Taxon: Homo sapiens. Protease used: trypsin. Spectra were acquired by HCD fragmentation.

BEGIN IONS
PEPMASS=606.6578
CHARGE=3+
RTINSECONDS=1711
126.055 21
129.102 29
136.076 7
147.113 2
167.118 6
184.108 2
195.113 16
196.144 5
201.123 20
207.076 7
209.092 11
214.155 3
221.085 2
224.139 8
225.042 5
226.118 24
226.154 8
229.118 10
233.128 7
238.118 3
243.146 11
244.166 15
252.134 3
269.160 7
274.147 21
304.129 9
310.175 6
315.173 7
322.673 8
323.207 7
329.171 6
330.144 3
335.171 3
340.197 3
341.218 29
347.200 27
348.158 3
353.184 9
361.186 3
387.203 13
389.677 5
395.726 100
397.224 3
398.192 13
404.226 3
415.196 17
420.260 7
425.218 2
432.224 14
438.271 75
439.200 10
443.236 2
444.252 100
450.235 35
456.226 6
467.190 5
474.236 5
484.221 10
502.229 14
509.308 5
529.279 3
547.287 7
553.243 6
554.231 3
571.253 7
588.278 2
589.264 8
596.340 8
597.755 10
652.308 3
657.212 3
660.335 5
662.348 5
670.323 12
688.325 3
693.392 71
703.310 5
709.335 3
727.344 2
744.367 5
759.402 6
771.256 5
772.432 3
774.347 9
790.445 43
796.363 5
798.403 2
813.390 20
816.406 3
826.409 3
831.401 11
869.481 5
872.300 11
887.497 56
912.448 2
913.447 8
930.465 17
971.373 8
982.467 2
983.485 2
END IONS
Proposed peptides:
1. NKPGPYSSVPPPSAPPPK selected as M+1 (confidence 90%)
Mods: none
Formula: C84H129N21O24
Intensity explained: 69%
Bond coverage: 15 of 17
Protein match: Nucleolar and coiled-body phosphoprotein 1 (NOLC1, Q14978)
Protein positions: 284-301
Precursor neutral mass: 1816.952 Da (M+1 peak)
Residues the ladder does not order: N1-K2, G4-P5
Fragment annotation: 129.102: y1-H2O, 136.076: Y immonium, 147.113: y1, 167.118: internal PP-CO, 195.113: internal PP, 226.118: b2-NH3, 226.154: y2-H2O, 243.146: b2, 244.166: y2, 252.134: internal PGP, 323.207: y3-H2O, 329.171: b6^2, 330.144: internal PYS-H2O, 340.197: b3, 341.218: y3, 347.200: y7^2, 348.158: internal PYS, 353.184: internal PPSA, 395.726: y8^2, 415.196: internal PGPY, 420.260: y4-H2O, 438.271: y4, 444.252: y9^2, 450.235: internal PPPSA, 502.229: internal PGPYS, 509.308: y5, 547.287: internal PPPSAP, 589.264: internal PGPYSS, 596.340: y6, 662.348: y13^2, 693.392: y7, 727.344: b7-NH3, 744.367: b7, 772.432: y8-H2O, 790.445: y8, 813.390: b8-H2O, 831.401: b8, 869.481: y9-H2O, 887.497: y9, 912.448: b9-H2O, 913.447: b9-NH3, 930.465: b9